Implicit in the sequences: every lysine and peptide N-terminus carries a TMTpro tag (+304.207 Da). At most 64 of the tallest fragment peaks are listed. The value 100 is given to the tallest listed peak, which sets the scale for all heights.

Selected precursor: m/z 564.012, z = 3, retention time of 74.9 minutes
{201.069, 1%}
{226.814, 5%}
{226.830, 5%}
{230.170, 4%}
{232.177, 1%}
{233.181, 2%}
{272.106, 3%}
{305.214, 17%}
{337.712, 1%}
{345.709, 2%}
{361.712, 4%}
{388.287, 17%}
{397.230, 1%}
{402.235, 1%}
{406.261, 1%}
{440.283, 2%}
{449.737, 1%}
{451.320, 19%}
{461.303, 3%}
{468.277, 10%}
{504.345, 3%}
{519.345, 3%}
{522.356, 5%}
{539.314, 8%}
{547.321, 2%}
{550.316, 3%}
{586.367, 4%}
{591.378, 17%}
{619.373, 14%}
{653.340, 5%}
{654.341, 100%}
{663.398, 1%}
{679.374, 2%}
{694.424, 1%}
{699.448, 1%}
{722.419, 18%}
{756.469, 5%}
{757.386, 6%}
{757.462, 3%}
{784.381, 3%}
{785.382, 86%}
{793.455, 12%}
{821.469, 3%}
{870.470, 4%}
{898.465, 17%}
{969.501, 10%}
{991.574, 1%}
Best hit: TISGTGLGLAIVQR, probable
Formula: C68[13C]7H133N19[15N]2O22 | Cleavages seen: 7 of 13 | Observed mass: 1689.014 Da | Order not fixed by the main ion series: S3-G4, T5-G6, A10-R14
Peak assignments: 305.214 is intact tag | 756.469 is y7 | 586.367 is y5 | 821.469 is b6 | 519.345 is b2 | 663.398 is b4 | 406.261 is b1 | 991.574 is b8 | 699.448 is y6

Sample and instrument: The digesting enzyme was trypsin. Recorded on Orbitrap Fusion Lumos.